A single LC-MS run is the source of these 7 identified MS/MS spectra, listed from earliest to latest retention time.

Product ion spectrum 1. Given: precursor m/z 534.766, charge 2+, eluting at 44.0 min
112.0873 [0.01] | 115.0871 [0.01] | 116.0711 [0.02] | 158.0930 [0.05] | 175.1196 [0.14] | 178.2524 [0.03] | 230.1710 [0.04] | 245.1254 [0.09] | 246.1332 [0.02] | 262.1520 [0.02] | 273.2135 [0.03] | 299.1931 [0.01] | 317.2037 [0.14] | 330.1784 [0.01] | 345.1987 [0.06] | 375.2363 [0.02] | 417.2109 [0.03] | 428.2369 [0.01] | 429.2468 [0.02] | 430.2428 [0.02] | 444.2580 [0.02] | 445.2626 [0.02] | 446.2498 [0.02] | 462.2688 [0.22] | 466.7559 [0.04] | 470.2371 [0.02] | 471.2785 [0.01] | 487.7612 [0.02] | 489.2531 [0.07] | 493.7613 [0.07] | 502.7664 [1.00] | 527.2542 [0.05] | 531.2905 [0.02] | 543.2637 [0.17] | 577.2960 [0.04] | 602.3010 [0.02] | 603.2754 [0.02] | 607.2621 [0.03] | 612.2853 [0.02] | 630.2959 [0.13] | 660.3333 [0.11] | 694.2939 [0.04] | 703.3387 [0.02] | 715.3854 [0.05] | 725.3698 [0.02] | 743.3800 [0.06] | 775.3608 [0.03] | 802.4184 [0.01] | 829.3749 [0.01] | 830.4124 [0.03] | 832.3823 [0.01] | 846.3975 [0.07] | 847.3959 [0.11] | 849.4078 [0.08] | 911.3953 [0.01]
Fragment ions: 175.1196: y1, 262.1520: y2, 375.2363: y3, 462.2688: y4, 577.2960: y5, 345.1987: b1, 607.2621: b3, 694.2939: b4, 158.0930: y1-NH3, 245.1254: y2-NH3, 444.2580: y4-H2O, 660.3333: y6-CH4SO, 428.2369: b2-CH4SO, 543.2637: b3-CH4SO, 630.2959: b4-CH4SO, 743.3800: b5-CH4SO, 830.4124: b6-CH4SO, 317.2037: a1, 502.7664: prec-CH4SO++, 112.0873: imm R-NH3, 230.1710: tag ion
Candidate peptides:
  (+229.16)-DM(+15.99)DSISR | 0.99
PTMs: a TMT 6/10/11-plex tag on the N-terminus and oxidation on M2
Formula: C39[13C]4H74N11[15N]O17S
Cleavages seen: 6 of 6
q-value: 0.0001

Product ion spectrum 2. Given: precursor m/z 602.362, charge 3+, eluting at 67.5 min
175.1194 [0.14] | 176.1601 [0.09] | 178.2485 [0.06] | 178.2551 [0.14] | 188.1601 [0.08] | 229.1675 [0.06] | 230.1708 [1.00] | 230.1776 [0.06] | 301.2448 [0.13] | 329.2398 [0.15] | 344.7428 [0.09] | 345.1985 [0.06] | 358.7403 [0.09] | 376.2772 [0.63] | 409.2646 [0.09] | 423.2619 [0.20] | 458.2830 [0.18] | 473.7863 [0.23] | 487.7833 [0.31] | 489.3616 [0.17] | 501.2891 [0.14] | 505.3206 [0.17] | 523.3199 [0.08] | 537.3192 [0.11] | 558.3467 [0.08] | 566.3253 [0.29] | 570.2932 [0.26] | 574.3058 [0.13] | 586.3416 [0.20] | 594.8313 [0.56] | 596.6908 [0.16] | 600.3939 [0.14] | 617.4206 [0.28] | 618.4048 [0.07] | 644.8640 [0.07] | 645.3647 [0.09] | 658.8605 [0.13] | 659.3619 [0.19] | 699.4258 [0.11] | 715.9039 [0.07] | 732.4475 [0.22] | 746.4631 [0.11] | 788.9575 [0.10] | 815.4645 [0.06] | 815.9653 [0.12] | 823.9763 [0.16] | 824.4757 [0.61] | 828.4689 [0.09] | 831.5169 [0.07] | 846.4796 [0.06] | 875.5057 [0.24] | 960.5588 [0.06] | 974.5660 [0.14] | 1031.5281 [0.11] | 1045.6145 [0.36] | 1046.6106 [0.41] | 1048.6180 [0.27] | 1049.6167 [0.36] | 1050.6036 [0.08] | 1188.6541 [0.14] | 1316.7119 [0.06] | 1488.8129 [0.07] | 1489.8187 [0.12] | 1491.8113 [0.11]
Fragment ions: 376.2772: y1, 489.3616: y2, 617.4206: y3, 732.4475: y4, 831.5169: y5, 960.5588: y6, 358.7403: b2++, 423.2619: b3++, 974.5660: b4, 487.7833: b4++, 537.3192: b5++, 1188.6541: b6, 594.8313: b6++, 1316.7119: b7, 658.8605: b7++, 600.3939: y3-NH3, 596.6908: prec-NH3+++, 230.1708: tag ion, 659.3619: b7++ isotope
Candidate peptides:
  (+229.16)-K(+229.16)EEEVDQLK(+229.16) | 0.99
PTMs: a TMT 6/10/11-plex tag on the N-terminus, a TMT 6/10/11-plex tag on K1 and a TMT 6/10/11-plex tag on K9
Formula: C71[13C]12H140N15[15N]3O25
Cleavages seen: 7 of 8
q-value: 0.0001

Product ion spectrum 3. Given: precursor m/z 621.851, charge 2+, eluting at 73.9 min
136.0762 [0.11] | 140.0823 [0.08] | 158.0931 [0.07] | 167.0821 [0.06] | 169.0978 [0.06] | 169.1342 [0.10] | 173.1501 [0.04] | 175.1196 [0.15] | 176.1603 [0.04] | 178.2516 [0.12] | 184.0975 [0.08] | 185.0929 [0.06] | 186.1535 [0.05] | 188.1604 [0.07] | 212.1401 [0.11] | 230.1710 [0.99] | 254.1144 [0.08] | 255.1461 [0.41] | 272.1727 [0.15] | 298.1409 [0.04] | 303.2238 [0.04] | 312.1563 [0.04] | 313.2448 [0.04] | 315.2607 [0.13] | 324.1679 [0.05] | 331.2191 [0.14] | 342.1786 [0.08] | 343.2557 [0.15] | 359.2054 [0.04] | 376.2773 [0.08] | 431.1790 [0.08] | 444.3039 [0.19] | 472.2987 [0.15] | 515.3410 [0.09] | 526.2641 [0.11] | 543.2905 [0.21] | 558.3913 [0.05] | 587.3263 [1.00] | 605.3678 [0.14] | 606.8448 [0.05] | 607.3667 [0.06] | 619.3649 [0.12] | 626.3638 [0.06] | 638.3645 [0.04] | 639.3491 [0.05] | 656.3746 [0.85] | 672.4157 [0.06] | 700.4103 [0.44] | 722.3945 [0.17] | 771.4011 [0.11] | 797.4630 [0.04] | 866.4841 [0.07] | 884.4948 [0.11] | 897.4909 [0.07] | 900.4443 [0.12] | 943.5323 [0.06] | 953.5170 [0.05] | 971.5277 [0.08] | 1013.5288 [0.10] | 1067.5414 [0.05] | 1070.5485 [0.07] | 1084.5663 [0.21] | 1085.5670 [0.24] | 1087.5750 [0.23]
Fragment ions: 175.1196: y1, 272.1727: y2, 359.2054: y3, 543.2905: y5, 656.3746: y6, 771.4011: y7, 900.4443: y8, 343.2557: b1, 472.2987: b2, 587.3263: b3, 700.4103: b4, 797.4630: b5, 884.4948: b6, 971.5277: b7, 158.0931: y1-NH3, 255.1461: y2-NH3, 342.1786: y3-NH3, 526.2641: y5-NH3, 638.3645: y6-H2O, 639.3491: y6-NH3, 866.4841: b6-H2O, 953.5170: b7-H2O, 315.2607: a1, 444.3039: a2, 672.4157: a4, 943.5323: a7, 167.0821: internal PS-H2O, 185.0929: internal PS, 230.1710: tag ion
Candidate peptides:
  (+229.16)-LEDLPSSPR | 0.99
PTMs: a TMT 6/10/11-plex tag on the N-terminus
Formula: C51[13C]4H92N13[15N]O18
Cleavages seen: 8 of 8
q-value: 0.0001

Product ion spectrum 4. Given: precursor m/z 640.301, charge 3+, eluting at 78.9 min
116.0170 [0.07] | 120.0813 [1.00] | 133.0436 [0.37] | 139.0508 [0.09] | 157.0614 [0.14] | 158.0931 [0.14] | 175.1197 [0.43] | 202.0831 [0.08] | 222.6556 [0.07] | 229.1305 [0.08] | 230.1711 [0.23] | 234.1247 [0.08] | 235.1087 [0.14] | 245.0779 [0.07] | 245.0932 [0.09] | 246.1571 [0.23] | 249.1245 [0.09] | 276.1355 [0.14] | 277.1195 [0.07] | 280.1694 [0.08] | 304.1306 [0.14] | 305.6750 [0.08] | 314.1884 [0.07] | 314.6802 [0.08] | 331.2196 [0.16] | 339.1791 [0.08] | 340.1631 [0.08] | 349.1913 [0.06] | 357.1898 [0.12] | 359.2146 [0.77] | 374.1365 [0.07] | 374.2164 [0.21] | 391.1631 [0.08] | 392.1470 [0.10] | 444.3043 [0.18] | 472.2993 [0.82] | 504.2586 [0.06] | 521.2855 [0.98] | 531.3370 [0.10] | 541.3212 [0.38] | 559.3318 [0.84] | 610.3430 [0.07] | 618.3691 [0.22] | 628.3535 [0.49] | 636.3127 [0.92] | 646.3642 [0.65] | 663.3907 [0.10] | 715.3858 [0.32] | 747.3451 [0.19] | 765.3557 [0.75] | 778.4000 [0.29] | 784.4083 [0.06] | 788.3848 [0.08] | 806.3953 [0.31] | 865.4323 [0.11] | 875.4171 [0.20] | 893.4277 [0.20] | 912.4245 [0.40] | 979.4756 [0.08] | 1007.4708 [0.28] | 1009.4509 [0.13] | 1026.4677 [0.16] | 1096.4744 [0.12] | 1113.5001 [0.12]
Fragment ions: 175.1197: y1, 246.1571: y2, 374.2164: y3, 521.2855: y4, 636.3127: y5, 765.3557: y6, 912.4245: y7, 1026.4677: y8, 1113.5001: y9, 359.2146: b1, 472.2993: b2, 559.3318: b3, 646.3642: b4, 806.3953: b5, 893.4277: b6, 1007.4708: b7, 158.0931: y1-NH3, 229.1305: y2-NH3, 357.1898: y3-NH3, 504.2586: y4-NH3, 747.3451: y6-H2O, 1009.4509: y8-NH3, 1096.4744: y9-NH3, 541.3212: b3-H2O, 628.3535: b4-H2O, 788.3848: b5-H2O, 875.4171: b6-H2O, 331.2196: a1, 444.3043: a2, 531.3370: a3, 618.3691: a4, 778.4000: a5, 865.4323: a6, 979.4756: a7, 202.0831: internal SN, 245.0779: internal ED, 249.1245: internal FE-CO, 276.1355: internal FQ, 277.1195: internal FE, 374.1365: internal FED-H2O, 391.1631: internal NFE, 392.1470: internal FED, 120.0813: imm F, 133.0436: imm C(cam), 230.1711: tag ion
Candidate peptides:
  (+229.16)-EISSC(+57.02)SNFEDFQAR | 0.99
PTMs: a TMT 6/10/11-plex tag on the N-terminus and carbamidomethylation on C5
Formula: C78[13C]4H124N21[15N]O29S
Cleavages seen: 13 of 13
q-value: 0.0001

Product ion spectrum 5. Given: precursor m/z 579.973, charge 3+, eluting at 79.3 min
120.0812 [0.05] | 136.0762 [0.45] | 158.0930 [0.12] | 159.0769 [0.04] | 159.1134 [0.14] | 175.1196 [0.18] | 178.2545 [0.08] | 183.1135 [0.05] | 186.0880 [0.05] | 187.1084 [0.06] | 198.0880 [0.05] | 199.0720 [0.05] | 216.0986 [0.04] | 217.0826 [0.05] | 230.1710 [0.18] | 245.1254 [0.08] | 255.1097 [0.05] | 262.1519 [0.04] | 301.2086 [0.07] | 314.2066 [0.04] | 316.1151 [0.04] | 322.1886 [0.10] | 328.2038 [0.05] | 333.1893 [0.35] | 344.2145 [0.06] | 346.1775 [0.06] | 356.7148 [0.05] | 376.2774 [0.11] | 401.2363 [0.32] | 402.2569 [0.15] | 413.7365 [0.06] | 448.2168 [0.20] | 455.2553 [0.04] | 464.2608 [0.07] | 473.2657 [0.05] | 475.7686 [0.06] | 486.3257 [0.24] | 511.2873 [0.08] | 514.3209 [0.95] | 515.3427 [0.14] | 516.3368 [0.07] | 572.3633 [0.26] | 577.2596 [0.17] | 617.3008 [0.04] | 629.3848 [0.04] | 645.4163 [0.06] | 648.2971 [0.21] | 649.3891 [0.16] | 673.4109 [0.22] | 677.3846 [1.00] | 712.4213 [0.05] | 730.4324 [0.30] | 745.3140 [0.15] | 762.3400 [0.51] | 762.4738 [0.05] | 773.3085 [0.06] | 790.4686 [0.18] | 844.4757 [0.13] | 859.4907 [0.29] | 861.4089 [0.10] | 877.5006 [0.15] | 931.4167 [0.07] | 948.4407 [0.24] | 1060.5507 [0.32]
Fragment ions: 175.1196: y1, 262.1519: y2, 333.1893: y3, 448.2168: y4, 577.2596: y5, 648.2971: y6, 762.3400: y7, 861.4089: y8, 948.4407: y9, 344.2145: b1, 401.2363: b2, 514.3209: b3, 677.3846: b4, 790.4686: b5, 877.5006: b6, 158.0930: y1-NH3, 245.1254: y2-NH3, 216.0986: y4-NH3++, 745.3140: y7-NH3, 931.4167: y9-NH3, 859.4907: b6-H2O, 486.3257: a3, 649.3891: a4, 762.4738: a5, 159.0769: internal AS, 159.1134: internal SV-CO, 186.0880: internal NA, 187.1084: internal SV, 316.1151: internal AED, 136.0762: imm Y, 230.1710: tag ion
Candidate peptides:
  (+229.16)-NGLYISVNAEDASR | 0.99
PTMs: a TMT 6/10/11-plex tag on the N-terminus
Formula: C71[13C]4H121N20[15N]O26
Cleavages seen: 13 of 13
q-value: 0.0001

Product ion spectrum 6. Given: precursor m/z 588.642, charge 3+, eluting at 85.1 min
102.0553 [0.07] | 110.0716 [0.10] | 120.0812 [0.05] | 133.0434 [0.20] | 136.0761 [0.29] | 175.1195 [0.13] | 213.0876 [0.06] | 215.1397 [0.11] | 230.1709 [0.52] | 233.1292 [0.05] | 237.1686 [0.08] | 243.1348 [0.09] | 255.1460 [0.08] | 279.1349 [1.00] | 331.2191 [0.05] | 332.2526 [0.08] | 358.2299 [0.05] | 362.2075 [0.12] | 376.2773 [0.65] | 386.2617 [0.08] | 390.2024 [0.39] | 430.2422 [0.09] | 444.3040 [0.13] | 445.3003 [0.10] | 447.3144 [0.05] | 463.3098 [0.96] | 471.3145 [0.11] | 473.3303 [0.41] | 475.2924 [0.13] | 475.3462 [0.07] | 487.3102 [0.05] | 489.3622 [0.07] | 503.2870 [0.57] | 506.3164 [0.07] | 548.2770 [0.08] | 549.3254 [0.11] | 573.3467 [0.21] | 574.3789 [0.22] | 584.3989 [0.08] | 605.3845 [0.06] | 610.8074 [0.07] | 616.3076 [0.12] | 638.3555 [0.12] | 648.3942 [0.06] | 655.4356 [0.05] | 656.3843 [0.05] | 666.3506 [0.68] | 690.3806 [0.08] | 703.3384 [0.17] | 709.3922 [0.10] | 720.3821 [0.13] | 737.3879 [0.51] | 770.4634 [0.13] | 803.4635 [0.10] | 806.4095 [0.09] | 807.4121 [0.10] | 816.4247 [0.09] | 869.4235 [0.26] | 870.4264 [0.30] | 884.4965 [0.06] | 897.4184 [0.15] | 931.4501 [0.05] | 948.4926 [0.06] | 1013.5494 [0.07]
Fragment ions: 175.1195: y1, 430.2422: y4, 616.3076: y6, 703.3384: y7, 816.4247: y8, 931.4501: y9, 331.2191: b1, 444.3040: b2, 573.3467: b3, 720.3821: b4, 948.4926: b6, 255.1460: y2-NH3, 656.3843: b4-CH4SO, 884.4965: b6-CH4SO, 102.0553: imm E, 230.1709: tag ion
Candidate peptides:
  (+229.16)-TLEM(+15.99)LDLSGEASPR | 0.90
PTMs: a TMT 6/10/11-plex tag on the N-terminus and oxidation on M4
Formula: C71[13C]4H127N18[15N]O27S
Cleavages seen: 10 of 13
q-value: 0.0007

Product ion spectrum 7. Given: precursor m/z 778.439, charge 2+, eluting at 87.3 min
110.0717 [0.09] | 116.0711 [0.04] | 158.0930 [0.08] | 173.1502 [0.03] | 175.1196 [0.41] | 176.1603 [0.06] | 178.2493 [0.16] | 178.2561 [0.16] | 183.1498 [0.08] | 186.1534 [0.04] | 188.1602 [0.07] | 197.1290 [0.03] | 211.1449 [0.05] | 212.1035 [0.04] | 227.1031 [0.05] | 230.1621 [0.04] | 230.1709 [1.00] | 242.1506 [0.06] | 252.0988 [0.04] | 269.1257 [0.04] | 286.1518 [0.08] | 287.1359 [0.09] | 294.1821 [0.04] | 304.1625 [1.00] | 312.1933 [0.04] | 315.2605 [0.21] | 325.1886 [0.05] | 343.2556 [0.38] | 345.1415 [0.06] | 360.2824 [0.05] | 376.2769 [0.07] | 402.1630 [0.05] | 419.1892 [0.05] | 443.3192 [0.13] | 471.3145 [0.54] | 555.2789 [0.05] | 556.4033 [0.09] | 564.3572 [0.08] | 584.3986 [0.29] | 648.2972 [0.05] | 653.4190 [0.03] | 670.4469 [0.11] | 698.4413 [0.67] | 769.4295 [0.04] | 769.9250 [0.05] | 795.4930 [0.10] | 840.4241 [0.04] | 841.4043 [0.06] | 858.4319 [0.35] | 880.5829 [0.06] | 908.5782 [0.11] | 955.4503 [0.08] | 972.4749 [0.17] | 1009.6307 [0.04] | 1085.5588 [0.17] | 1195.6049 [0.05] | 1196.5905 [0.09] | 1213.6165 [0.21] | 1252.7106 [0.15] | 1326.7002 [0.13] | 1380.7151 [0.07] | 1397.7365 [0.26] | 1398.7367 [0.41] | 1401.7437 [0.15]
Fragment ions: 175.1196: y1, 304.1625: y2, 419.1892: y3, 648.2972: y5, 858.4319: y7, 972.4749: y8, 1085.5588: y9, 1213.6165: y10, 343.2556: b1, 471.3145: b2, 584.3986: b3, 698.4413: b4, 795.4930: b5, 908.5782: b6, 1009.6307: b7, 1252.7106: b9, 158.0930: y1-NH3, 286.1518: y2-H2O, 287.1359: y2-NH3, 402.1630: y3-NH3, 840.4241: y7-H2O, 841.4043: y7-NH3, 955.4503: y8-NH3, 1195.6049: y10-H2O, 1196.5905: y10-NH3, 315.2605: a1, 443.3192: a2, 556.4033: a3, 670.4469: a4, 880.5829: a6, 769.4295: prec-H2O++, 769.9250: prec-NH3++, 183.1498: internal PL-CO, 211.1449: internal PL, 212.1035: internal NP, 242.1506: internal QL, 294.1821: internal PLT-H2O, 312.1933: internal PLT, 325.1886: internal LNP, 345.1415: internal TQD, 555.2789: internal PLTQD, 230.1709: tag ion
Candidate peptides:
  (+229.16)-LQLNPLTQDER | 0.99
PTMs: a TMT 6/10/11-plex tag on the N-terminus
Formula: C64[13C]4H115N18[15N]O22
Cleavages seen: 10 of 10
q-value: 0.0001

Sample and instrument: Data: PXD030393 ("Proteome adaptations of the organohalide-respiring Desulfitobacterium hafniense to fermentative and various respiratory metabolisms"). Species of origin: Desulfitobacterium hafniense DCB-2. Cell pellets sonicated, SDS-solubilised, FASP digestion with Lys-C/trypsin, TMT10plex labelling, pooled, OFF-Gel fractionation into 12 fractions; nano RP C18 LC on Orbitrap Fusion Lumos, top-speed DDA with HCD. Conditions of this sample: strain: DCB-2; material: cells; extract: OFF-Gel peptide fraction; fraction: 01. Protease for the digest: trypsin. Mass spectrometer: Orbitrap Fusion Lumos. Fragmentation method: HCD.